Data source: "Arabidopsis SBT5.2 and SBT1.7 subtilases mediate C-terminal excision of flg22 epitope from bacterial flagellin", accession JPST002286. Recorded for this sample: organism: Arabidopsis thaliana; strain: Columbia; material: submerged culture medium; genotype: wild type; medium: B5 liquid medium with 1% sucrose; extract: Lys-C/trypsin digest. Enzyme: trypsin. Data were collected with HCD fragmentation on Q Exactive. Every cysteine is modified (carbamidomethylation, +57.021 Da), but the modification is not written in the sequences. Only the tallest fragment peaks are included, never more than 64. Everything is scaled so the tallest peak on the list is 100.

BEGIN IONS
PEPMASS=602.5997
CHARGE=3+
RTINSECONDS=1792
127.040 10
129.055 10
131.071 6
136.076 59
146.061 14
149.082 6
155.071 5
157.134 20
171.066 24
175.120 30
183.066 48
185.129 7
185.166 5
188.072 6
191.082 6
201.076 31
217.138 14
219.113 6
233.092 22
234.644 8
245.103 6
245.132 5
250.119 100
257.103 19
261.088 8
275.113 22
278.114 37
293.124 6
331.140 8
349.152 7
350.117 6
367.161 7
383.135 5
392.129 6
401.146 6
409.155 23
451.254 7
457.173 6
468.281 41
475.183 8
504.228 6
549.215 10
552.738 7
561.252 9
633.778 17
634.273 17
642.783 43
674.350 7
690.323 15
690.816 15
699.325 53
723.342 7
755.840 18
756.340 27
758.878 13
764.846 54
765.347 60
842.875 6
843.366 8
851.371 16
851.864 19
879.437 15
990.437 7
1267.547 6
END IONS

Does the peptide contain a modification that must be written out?
No, none.

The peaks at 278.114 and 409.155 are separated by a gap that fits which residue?
Observed 131.041, residue mass 131.040, matched to methionine (M).

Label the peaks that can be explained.
y1 +R at 175.120, y3 +HR at 468.281, y3 2+ at 234.644, y7 2+ at 504.228, y8 2+ +N at 561.252, y9 2+ +Y at 642.783, y10 2+ +I at 699.325, y11 2+ +M at 764.846, b2 +NY at 278.114, b3 +M at 409.155, y3-NH3 at 451.254, y8-NH3 2+ at 552.738, y9-H2O 2+ at 633.778, y9-NH3 2+ at 634.273, y10-H2O 2+ at 690.323, y10-NH3 2+ at 690.816, y11-H2O 2+ at 755.840, b2-NH3 at 261.088, b3-NH3 at 392.129, a2 at 250.119, int(MI-CO) at 217.138, int(MI) at 245.132, immonium Y at 136.076, y11-H2O 2+ isotope at 756.340, y11 2+ isotope at 765.347

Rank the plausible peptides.
NYMIYNYCTDHRR (prob. 99%)

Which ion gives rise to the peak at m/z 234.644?
Identity of m/z 234.644: y3 2+ - the last 3 residues (HRR), charge 2+.

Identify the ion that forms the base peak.
The ion observed at m/z 250.119 is a2. It represents the first 2 residues (NY), charge 1+, minus CO.